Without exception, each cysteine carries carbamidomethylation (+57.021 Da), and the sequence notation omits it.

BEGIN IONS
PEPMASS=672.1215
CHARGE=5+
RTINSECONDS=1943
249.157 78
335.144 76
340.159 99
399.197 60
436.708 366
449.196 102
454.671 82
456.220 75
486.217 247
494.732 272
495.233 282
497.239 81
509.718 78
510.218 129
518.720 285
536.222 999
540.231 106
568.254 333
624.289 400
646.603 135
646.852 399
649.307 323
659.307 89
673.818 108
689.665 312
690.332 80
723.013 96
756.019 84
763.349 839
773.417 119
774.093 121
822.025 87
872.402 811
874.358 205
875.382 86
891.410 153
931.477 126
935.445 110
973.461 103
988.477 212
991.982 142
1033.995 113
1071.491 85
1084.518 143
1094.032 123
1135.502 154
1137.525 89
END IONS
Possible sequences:
#1 KNCHHSGSQVPLIHCNLTTPSPQNISNCR - 0.90
Modified residues: only the fixed ones
Theoretical neutral mass: 3355.5721 Da
Error: -0.3 ppm
Backbone bonds with an ion: 12 of 28
Protein match: Non-secretory ribonuclease (RNASE2, P10153)
Taxon: Homo sapiens
Residues the ladder does not order: K1-H4, H5-Q9, P11-N16, T18-S21, C28-R29
Annotation: 536.222: y4+, 763.349: y6+, 872.402: y15-H2O++, 568.254: b10++, 649.307: y5+, 518.720: b9++, 495.233: y8++ isotope, 494.732: y8++, 486.217: y8-NH3++, 988.477: y8+, 1135.502: b10+, 891.410: y7+, 1084.518: b19-NH3++, 991.982: b17++, 510.218: b9-NH3++, 1033.995: b18-NH3++, 935.445: b16++, 540.231: b4+, 449.196: y3+, 340.159: PQN internal, 509.718: b9-H2O++, 335.144: y2+

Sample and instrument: Derived from Homo sapiens. Sample details: material: urine; method: MStern blot, Q Exactive, 75 min gradient, DDA. Digestion enzyme: trypsin. Fragmentation by HCD.